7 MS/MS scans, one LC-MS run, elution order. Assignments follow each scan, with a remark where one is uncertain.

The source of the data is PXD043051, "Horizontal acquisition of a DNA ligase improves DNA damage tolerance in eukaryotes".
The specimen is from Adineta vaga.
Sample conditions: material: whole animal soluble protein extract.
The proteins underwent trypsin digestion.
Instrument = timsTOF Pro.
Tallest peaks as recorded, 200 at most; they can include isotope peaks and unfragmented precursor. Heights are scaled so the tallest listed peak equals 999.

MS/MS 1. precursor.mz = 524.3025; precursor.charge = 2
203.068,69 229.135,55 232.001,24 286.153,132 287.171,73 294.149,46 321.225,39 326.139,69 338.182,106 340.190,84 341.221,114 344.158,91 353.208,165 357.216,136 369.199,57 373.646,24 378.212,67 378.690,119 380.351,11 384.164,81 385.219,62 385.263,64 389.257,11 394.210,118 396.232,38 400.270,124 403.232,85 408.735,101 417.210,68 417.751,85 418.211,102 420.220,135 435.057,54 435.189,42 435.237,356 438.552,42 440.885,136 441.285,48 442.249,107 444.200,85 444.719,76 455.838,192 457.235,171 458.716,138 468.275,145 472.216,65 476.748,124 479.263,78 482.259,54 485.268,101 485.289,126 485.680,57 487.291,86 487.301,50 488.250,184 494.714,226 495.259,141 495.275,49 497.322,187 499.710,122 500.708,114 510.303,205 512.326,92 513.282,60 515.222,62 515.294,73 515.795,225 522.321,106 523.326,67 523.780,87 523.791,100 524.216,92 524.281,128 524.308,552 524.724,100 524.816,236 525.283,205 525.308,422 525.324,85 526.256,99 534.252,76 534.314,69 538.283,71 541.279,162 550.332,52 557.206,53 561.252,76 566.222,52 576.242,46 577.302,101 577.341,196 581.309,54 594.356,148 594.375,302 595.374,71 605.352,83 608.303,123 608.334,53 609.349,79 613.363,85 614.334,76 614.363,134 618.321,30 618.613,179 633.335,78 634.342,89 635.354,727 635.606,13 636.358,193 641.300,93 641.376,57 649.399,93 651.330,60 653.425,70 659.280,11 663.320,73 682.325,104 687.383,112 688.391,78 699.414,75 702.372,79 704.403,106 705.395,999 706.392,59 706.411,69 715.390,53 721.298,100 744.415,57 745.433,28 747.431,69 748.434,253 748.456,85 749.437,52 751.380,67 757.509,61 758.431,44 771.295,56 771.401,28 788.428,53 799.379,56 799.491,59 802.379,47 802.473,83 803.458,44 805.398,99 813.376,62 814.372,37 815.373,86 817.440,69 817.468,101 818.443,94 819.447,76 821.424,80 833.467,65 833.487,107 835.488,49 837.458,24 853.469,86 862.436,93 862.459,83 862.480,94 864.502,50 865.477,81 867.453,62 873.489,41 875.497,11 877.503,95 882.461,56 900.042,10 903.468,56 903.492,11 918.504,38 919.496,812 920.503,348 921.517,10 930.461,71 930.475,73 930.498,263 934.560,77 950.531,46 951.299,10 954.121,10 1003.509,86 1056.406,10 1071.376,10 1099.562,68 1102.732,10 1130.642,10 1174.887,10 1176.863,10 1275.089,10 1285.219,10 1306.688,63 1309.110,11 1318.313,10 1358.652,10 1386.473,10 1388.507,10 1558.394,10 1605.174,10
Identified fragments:
y_2 338.182
y_3 435.237
y_4 534.314
y_5 635.354
y_6 748.434
y_7 862.480
y_8 919.496
b_6 613.363
b_8 873.489
y_3-NH3 418.211
y_5-NH3 618.321
parent-H2O^2+ 515.294
parent-NH3^2+ 515.795
y_5 isotope 636.358
y_6 isotope 749.437
y_8 isotope 920.503
Peptide candidates:
#1 KGNLTVPYR - 0.98
Calculated monoisotopic mass: 1046.5873 Da
Mass error: +3.0 ppm
Matched intensity: 18%
Stretches of unproven order: none

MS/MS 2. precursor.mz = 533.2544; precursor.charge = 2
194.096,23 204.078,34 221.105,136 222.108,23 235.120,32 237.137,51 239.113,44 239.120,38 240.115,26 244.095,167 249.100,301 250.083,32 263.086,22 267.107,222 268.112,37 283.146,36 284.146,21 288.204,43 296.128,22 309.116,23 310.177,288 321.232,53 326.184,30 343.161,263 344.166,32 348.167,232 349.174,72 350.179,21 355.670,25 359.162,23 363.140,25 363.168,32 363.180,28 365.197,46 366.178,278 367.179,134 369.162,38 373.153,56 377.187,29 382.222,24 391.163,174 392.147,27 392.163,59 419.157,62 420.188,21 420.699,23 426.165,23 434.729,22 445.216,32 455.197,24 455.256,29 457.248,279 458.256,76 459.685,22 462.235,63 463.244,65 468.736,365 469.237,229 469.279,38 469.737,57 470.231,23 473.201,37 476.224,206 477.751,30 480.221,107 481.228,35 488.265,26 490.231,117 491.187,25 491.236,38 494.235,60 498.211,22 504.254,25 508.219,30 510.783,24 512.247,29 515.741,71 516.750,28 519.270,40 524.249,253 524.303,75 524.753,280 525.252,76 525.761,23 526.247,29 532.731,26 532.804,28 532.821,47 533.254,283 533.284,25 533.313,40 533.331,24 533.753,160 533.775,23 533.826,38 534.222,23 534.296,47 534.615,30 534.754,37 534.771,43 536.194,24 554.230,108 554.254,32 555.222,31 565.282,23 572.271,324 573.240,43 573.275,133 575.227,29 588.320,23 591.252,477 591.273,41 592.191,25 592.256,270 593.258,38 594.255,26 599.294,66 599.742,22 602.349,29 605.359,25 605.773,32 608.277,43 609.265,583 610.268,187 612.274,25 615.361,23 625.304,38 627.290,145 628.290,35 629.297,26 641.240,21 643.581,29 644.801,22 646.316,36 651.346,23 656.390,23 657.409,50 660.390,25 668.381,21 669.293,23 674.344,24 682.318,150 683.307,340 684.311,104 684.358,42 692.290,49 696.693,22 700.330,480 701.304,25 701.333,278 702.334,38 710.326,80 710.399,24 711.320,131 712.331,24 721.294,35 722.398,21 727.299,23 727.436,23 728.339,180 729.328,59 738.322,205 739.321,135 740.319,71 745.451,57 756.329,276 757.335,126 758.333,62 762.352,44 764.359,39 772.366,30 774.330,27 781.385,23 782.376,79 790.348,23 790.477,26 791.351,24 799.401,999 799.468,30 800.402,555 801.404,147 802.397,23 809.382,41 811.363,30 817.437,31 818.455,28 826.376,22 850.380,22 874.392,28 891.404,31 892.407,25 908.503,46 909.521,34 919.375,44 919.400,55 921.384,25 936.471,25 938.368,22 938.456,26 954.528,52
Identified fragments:
y_2 310.177
y_3 457.248
y_5 700.330
b_3 366.178
b_4 480.221
b_5 609.265
b_6 756.329
b_7 919.400
y_5-H2O 682.318
y_5-NH3 683.307
b_3-H2O 348.167
b_5-H2O 591.252
b_5-H2O^2+ 296.128
b_6-H2O 738.322
a_6 728.339
a_7 891.404
parent-H2O^2+ 524.249
parent^2+ 533.254
internal-DIN 343.161
internal-NEF-H2O 373.153
internal-NEF 391.163
internal-NEFY 554.230
internal-DIN isotope 344.166
b_3 isotope 367.179
internal-NEF isotope 392.163
y_3 isotope 458.256
b_4 isotope 481.228
parent-H2O^2+ isotope 524.753
parent-H2O^2+ 2nd isotope 525.252
b_5-H2O isotope 592.256
b_5-H2O 2nd isotope 593.258
b_5 isotope 610.268
y_5-NH3 isotope 684.311
y_5 isotope 701.333
y_5 2nd isotope 702.334
b_6-H2O isotope 739.321
b_6-H2O 2nd isotope 740.319
b_6 isotope 757.335
b_6 2nd isotope 758.333
a_7 isotope 892.407
Peptide candidates:
#1 HDINEFYK - 0.30
#2 none of these - 0.70

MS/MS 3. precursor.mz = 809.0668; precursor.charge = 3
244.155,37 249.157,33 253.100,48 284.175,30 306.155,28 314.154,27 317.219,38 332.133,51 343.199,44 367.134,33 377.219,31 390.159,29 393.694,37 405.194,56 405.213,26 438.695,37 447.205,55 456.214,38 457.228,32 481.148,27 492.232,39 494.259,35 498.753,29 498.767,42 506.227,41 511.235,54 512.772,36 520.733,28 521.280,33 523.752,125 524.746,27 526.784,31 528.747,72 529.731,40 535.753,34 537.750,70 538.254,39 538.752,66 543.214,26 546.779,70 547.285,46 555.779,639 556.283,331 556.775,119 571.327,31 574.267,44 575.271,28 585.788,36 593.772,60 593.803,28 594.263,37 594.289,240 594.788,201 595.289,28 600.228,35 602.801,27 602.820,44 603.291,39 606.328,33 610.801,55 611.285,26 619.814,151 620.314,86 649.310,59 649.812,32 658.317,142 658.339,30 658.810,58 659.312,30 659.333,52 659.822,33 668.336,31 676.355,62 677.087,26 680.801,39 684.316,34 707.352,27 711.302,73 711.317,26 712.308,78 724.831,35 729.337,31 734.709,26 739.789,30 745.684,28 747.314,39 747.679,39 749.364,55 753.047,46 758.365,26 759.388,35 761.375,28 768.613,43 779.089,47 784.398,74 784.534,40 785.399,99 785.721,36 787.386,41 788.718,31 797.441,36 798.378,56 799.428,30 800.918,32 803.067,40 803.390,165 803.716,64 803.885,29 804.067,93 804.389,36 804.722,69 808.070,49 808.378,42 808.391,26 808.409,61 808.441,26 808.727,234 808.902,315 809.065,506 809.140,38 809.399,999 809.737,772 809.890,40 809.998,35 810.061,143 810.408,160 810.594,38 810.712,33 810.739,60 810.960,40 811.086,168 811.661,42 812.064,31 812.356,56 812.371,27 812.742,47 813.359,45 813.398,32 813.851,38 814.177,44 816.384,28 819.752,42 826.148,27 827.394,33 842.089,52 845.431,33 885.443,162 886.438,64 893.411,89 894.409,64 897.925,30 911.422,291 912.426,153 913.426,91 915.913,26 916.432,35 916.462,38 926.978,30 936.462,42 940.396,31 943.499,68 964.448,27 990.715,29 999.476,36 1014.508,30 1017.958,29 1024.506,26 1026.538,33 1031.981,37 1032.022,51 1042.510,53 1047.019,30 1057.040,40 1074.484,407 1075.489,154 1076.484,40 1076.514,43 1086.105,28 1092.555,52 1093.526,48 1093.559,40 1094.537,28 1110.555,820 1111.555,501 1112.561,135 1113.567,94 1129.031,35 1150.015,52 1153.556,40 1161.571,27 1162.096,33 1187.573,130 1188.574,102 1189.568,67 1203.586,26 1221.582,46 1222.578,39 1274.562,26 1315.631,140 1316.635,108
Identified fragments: none made
Peptide candidates: no peptide assigned

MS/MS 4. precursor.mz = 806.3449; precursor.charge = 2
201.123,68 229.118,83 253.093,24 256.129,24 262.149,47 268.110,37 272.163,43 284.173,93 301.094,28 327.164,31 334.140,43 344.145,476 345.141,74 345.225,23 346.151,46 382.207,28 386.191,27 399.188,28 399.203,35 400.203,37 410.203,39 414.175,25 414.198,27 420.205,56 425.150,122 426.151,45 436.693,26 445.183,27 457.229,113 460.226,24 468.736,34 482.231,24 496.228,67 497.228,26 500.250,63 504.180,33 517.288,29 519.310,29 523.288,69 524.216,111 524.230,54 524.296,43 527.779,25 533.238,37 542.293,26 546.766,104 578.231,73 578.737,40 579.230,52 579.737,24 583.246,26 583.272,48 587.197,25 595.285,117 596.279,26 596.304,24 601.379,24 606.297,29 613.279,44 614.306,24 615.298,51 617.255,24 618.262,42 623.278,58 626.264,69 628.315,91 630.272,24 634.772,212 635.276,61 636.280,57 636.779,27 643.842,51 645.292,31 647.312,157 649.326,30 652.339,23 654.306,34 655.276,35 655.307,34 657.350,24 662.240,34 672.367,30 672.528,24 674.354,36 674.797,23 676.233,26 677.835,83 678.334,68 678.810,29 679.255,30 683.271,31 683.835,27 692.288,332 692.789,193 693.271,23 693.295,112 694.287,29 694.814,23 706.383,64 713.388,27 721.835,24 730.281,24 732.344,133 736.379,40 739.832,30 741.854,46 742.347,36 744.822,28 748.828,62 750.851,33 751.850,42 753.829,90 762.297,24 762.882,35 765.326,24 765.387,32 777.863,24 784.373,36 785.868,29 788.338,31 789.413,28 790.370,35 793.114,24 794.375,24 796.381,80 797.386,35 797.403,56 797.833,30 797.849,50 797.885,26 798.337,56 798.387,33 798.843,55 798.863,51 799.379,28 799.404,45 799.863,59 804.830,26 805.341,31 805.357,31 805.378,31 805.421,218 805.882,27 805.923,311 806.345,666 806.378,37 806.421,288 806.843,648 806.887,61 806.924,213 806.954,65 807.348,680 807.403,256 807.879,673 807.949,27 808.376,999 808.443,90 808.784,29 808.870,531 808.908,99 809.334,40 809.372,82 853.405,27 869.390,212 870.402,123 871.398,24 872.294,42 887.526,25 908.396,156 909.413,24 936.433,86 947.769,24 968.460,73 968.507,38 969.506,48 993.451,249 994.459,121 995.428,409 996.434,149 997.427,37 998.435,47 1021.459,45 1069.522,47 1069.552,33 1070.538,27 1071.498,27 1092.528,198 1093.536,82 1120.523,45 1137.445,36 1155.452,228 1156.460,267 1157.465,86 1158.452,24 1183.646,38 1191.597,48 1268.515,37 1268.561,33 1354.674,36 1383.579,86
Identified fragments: none made
Peptide candidates: none found

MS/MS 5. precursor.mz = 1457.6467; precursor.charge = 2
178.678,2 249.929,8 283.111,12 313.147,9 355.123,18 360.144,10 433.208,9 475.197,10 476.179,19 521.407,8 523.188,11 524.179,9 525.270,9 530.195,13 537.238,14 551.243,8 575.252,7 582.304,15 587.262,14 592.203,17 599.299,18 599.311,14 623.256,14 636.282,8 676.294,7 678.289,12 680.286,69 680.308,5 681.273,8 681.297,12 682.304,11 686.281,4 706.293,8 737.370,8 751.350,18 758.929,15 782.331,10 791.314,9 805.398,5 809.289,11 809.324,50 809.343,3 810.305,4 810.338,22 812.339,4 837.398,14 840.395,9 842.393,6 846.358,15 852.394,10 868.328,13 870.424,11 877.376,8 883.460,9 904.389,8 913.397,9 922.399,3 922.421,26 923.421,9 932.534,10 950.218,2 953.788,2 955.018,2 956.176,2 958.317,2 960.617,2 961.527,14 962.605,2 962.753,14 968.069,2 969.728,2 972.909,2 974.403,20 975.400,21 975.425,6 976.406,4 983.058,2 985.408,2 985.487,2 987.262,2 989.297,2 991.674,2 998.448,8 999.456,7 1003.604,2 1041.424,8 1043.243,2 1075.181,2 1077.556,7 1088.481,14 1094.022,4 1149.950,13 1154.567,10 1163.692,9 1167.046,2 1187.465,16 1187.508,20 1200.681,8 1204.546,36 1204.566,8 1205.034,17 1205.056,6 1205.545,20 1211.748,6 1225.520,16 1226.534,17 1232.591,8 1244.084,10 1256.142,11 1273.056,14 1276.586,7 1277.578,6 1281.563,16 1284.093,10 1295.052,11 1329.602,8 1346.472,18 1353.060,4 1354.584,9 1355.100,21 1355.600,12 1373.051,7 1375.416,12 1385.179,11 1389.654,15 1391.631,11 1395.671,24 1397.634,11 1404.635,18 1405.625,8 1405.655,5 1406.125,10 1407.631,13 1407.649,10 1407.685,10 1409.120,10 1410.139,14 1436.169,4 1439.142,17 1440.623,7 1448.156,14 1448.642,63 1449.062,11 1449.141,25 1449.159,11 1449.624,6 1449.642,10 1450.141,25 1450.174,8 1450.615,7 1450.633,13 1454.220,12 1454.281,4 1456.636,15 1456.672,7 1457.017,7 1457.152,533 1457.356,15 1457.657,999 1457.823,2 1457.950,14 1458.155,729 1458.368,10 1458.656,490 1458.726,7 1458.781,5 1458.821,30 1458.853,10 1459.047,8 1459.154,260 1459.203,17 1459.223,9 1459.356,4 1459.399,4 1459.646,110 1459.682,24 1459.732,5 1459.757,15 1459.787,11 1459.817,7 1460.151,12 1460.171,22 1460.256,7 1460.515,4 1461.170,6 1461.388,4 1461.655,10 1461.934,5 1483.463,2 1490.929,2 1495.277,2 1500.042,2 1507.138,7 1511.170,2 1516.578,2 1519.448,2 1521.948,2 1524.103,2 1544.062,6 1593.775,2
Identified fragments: none made
Peptide candidates: none found

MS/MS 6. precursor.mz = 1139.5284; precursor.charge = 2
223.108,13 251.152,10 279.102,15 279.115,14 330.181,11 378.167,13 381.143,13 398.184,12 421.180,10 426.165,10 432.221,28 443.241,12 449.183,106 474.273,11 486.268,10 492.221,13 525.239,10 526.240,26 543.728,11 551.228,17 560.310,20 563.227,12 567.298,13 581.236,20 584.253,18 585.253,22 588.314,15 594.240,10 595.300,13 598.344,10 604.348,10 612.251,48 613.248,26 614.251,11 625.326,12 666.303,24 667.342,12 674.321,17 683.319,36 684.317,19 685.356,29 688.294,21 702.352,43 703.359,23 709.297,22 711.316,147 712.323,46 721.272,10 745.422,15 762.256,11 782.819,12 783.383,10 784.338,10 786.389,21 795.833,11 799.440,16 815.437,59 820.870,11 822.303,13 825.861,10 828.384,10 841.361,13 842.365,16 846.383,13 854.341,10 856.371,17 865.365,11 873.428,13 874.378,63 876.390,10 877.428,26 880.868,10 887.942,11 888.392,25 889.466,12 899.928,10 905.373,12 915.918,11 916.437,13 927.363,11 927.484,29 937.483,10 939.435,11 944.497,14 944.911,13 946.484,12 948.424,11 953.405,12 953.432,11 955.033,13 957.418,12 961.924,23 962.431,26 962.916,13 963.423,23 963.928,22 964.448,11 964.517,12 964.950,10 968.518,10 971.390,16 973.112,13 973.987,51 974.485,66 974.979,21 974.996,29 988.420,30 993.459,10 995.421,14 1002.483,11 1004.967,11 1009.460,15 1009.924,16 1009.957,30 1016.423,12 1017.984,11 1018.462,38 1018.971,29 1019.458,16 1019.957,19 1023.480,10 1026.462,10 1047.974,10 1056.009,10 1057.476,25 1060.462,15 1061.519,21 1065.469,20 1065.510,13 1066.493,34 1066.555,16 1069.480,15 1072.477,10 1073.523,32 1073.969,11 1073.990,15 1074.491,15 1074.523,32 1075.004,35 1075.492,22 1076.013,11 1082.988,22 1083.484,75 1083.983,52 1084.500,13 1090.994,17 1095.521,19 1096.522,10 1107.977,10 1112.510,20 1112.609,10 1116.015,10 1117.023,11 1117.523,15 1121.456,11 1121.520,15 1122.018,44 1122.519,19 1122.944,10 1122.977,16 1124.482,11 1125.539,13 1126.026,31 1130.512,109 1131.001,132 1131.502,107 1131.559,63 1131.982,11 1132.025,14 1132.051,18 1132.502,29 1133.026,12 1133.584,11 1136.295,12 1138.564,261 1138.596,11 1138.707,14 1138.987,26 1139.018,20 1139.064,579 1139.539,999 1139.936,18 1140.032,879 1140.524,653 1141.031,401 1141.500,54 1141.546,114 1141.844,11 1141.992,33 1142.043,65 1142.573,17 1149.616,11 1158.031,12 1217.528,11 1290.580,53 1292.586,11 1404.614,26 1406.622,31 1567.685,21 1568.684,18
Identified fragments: none made
Peptide candidates: unknown
Several fragments fit a peptide of similar m/z: FWDYVYNGC[Carbamidomethyl]EELNNGIER (2+), giving b_3 449.183, y_5 588.314, y_6 702.352, b_5 711.316, y_7 815.437, b_6 874.378, b_7 988.420, y_9 1073.523, y_11 1290.580, y_12 1404.614, y_13 1567.685

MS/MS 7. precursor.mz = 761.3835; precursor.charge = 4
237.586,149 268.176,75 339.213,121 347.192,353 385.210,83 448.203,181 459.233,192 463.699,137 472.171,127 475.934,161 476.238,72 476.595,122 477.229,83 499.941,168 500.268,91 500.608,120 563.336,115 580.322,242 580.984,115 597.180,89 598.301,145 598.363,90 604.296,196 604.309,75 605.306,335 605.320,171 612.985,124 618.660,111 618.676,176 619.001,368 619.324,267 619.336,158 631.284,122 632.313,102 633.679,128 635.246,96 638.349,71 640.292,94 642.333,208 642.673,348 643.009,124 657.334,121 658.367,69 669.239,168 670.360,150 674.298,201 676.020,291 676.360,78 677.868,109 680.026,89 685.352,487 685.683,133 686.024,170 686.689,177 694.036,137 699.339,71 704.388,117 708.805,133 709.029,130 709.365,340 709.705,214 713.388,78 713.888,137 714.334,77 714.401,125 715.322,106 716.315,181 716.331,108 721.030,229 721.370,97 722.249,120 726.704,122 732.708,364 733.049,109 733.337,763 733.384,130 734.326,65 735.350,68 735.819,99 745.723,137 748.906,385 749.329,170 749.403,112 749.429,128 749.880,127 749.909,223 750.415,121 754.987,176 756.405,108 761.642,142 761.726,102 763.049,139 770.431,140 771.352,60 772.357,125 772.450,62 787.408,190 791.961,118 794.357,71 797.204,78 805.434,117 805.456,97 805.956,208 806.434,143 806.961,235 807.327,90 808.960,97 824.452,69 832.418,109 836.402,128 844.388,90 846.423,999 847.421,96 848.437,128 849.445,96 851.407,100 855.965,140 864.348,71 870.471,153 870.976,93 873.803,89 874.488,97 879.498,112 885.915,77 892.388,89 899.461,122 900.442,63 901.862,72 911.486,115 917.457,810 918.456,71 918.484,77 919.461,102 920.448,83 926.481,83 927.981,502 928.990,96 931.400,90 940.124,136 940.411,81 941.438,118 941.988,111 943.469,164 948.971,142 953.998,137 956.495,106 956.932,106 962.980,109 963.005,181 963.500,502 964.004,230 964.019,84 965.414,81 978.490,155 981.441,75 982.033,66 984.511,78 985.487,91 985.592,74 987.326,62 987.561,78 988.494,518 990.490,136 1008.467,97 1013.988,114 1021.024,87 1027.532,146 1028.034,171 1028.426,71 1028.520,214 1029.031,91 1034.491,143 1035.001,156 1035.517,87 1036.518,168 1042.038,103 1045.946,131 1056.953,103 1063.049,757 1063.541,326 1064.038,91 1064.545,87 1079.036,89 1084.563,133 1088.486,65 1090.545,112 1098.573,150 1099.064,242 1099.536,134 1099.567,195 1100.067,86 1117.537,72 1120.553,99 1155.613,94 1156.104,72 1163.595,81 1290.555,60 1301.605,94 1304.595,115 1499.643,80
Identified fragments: none made
Peptide candidates: not identified